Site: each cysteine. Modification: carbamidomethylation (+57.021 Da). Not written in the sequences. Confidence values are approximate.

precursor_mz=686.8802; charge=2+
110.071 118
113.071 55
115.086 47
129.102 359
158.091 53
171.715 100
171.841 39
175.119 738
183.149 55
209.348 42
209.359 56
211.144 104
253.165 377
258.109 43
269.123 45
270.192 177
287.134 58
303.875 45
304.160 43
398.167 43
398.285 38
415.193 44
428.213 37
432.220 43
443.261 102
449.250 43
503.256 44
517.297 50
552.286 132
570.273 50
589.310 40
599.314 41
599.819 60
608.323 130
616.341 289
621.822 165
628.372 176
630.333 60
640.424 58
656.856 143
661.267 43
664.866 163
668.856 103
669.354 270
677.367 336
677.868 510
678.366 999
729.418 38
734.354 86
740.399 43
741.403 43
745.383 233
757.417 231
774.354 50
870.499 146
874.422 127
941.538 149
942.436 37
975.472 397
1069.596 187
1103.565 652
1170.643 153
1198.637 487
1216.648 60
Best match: LRKTEEIAQER 99%
Modifications: none
Molecular formula: C57H101N19O20
Precursor error: -0.9 ppm
Residues the ladder does not order: none
Fragment annotation:
y1 175.119
y2 304.160
y3 432.220
y4 503.256
y5 616.341
y6 745.383
y7 874.422
y8 975.472
y9 1103.565
y9++ 552.286
y10++ 630.333
b2 270.192
b3 398.285
b5 628.372
b6 757.417
b7 870.499
b8 941.538
b9 1069.596
b10 1198.637
b10++ 599.819
y1-NH3 158.091
y2-NH3 287.134
y3-NH3 415.193
y5-NH3 599.314
y10-NH3++ 621.822
b2-NH3 253.165
b6-NH3 740.399
a6 729.418
a10 1170.643
p-H2O++ 677.868
p-NH3++ 678.366
internal-QE 258.109

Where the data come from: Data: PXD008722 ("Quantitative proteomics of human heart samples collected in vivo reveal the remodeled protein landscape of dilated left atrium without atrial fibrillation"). In terms of species, the sample is from Homo sapiens. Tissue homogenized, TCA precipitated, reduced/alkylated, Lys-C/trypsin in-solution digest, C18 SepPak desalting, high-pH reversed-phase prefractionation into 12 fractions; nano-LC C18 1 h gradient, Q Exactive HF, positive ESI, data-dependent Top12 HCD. Recorded for this sample: material: right atrium biopsy; clinical group: mitral valve regurgitation; fraction: 12. The sample was digested using trypsin. Fragmentation was carried out by HCD.